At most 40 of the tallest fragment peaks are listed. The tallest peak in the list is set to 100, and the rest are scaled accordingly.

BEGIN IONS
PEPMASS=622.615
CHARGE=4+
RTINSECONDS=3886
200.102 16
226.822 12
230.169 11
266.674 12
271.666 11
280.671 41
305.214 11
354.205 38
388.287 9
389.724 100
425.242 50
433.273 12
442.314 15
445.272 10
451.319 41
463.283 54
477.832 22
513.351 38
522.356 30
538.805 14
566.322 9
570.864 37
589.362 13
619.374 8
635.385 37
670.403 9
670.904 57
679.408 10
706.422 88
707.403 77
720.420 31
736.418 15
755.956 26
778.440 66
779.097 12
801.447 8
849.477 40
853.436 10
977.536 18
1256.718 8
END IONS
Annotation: 451.319 -> y1 +K(tmtpro), 442.314 -> y2²⁺ +K(tmtpro), 477.832 -> y3²⁺ +A, 513.351 -> y4²⁺ +A, 570.864 -> y5²⁺ +D, 635.385 -> y6²⁺ +E, 670.904 -> y7²⁺ +A, 706.422 -> y8²⁺ +A, 755.956 -> y9²⁺ +V, 463.283 -> b2 +(tmtpro)-GT, 707.403 -> b4 +PF, 778.440 -> b5 +A, 849.477 -> b6 +A, 977.536 -> b7 +Q, 445.272 -> b2-H2O, 679.408 -> a4, 200.102 -> int AQ, 305.214 -> cleaved tag
Ranked matches:
* (tmtpro)-GTPFAAQVAAEDAAK(tmtpro)K(tmtpro), probability 99%
PTMs: a TMTpro tag on the N-terminus, a TMTpro tag on K15 and a TMTpro tag on K16; Calculated monoisotopic mass: 2486.4315 Da; Bond coverage: 13 of 15; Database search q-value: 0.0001; Neutral mass: 2486.431 Da

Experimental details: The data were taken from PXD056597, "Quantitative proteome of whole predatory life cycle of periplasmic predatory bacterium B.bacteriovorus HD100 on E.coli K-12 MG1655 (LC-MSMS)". Sampled organism(s): Bdellovibrio bacteriovorus HD100. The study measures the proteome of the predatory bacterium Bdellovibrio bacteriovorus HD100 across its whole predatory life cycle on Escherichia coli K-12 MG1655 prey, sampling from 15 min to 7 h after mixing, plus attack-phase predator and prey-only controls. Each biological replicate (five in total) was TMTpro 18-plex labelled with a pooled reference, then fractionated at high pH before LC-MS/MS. Experimental condition: strain: HD100 and K-12 MG1655; material: cell pellet; genotype: wild type; medium: Ca/HEPES buffer. Proteolytic enzyme: trypsin. Recorded on Orbitrap Fusion Lumos.